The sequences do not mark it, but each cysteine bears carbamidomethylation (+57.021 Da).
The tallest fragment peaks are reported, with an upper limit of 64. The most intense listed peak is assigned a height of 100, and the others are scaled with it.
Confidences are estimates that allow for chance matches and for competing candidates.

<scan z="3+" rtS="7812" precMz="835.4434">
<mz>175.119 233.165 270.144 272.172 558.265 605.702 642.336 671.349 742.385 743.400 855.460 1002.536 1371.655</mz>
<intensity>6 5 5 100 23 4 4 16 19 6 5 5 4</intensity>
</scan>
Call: MTSTLERPTRPAQPPVGERQPR
Conf.: 0.60
Other contenders: anything else [0.40]
Peaks accounted for: y2 272.172; y6 742.385; b12 2+ 671.349; y1 175.119

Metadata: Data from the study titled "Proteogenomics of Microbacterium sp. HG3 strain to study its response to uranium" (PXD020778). The sample material stems from Microbacterium sp. Sample conditions: strain: HG3. The proteins had been digested by trypsin. Acquisition was done on Q Exactive HF.